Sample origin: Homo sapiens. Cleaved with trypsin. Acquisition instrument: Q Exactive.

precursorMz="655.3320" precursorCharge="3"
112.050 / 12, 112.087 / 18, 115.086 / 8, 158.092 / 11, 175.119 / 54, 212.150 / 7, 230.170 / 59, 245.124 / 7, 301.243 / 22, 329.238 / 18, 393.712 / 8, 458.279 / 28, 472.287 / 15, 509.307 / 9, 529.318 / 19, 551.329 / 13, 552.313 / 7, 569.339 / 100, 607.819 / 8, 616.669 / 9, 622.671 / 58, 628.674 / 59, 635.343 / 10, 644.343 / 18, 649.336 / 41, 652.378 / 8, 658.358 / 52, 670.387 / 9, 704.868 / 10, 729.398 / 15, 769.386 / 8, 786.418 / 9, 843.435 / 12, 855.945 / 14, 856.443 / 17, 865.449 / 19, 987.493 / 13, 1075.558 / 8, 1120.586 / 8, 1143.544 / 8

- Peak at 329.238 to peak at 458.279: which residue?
  The distance between the peaks is 129.041, which fits the residue mass of glutamate (E), 129.043.

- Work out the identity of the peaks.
  y5 at 569.339, cleaved tag at 230.170, precursor-H3PO4^3 at 622.671, y1 at 175.119, b4 at 658.358, b2 at 458.279, a1 at 301.243, b3 at 529.318, b1 at 329.238, R-NH3 immonium at 112.087, y4 at 472.287, b5 at 729.398, y5-H2O at 551.329, b9 at 987.493, b7 at 843.435, y1-NH3 at 158.092, y15-H3PO4^2 at 704.868, b6 at 786.418, y16-H3PO4^2 at 769.386, b11^2 at 607.819, y6-H3PO4 at 652.378, y5-NH3 at 552.313, y2-NH3 at 245.124

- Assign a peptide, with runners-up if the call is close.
  1. [TMT6plex]-VEAEAGGSGART[Phospho]PPLSR (98%)

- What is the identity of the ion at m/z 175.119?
  m/z 175.119 = y1; the last residue (R), charge 1+.

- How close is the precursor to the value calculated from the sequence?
  +0.7 ppm, based on a calculated m/z of 655.3315.

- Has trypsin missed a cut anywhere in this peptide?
  1 (after R11).